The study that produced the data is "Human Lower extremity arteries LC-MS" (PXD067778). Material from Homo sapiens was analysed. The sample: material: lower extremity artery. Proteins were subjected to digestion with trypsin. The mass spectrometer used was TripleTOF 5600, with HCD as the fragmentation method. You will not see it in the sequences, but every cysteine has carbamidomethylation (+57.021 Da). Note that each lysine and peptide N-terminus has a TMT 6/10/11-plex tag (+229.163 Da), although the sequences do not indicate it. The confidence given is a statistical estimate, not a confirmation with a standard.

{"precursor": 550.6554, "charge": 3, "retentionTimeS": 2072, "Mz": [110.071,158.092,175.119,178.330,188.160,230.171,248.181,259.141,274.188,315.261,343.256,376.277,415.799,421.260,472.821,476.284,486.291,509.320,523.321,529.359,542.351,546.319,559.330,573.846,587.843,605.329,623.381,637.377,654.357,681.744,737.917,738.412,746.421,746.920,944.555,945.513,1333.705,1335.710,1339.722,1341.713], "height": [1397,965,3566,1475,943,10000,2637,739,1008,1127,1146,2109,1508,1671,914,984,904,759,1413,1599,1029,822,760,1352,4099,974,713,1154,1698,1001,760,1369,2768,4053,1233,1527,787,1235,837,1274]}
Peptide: ISEKEEVTTR
Assignment confidence: firm, 99%
Formula: C65[13C]8H126N16[15N]2O24
Precursor mass error: +2.6 ppm
Intensity explained: 44%
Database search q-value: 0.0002
Protein's organism: Homo sapiens
Precursor neutral mass: 1648.944 Da
Ions assigned:
ion	m/z
y1-NH3	158.092
y1	175.119
cleaved tag	230.171
y2-NH3	259.141
a1	315.261
b1	343.256
y4	476.284
b5^2+	523.321
y7^2+	546.319
b3	559.330
b6^2+	587.843
y5	605.329
b7^2+	637.377
y9^2+	654.357